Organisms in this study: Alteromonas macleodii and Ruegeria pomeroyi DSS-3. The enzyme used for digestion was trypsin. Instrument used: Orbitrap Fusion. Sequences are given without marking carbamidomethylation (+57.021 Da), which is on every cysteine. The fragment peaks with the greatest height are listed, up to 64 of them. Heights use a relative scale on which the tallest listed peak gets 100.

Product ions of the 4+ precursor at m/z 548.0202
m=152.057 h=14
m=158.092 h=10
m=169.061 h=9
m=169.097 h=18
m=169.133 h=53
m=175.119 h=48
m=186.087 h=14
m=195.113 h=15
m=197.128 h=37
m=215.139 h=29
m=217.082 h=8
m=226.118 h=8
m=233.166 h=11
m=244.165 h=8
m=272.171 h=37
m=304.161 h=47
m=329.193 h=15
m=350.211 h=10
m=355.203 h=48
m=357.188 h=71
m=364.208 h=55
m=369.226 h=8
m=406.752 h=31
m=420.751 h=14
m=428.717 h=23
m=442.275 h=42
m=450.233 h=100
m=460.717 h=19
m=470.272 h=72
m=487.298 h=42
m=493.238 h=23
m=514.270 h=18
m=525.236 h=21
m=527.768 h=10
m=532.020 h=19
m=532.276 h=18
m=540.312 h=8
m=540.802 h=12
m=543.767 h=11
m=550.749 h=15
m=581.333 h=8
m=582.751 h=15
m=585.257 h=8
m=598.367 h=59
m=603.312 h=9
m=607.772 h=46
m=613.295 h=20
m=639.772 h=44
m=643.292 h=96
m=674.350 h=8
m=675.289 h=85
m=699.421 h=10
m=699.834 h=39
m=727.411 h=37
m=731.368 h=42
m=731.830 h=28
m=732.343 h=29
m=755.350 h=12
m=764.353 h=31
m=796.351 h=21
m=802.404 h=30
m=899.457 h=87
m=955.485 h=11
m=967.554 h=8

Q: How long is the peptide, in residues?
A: Residue count: 18.

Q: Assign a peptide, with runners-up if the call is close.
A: RAELKEIANDESRPM[+15.9949]EER, probability 0.99

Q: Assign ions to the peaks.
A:
y1-NH3 158.092
y1 175.119
y2 304.161
a3 329.193
b6-H2O++ 355.203
b3 357.188
b6++ 364.208
b7++ 420.751
y7-CH4SO++ 428.717
a4 442.275
y7++ 460.717
b4 470.272
y8-CH4SO++ 493.238
y8++ 525.236
parent-CH4SO++++ 532.020
parent-CH4SO++++ 13C 532.276
parent-NH3++++ 543.767
y9-CH4SO++ 550.749
y9++ 582.751
b5 598.367
y10-CH4SO++ 607.772
y5-CH4SO 613.295
y10++ 639.772
y11-CH4SO++ 643.292
y11++ 675.289
y12-CH4SO++ 699.834
b6 727.411
y12++ 731.830
y13-CH4SO++ 764.353
y13++ 796.351

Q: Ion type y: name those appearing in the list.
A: y1, y2, y7, y8, y9, y10, y11, y12 and y13.

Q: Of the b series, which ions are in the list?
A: b3, b4, b5, b6 and b7.

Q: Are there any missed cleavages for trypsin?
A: missed=2; after R1 and K5.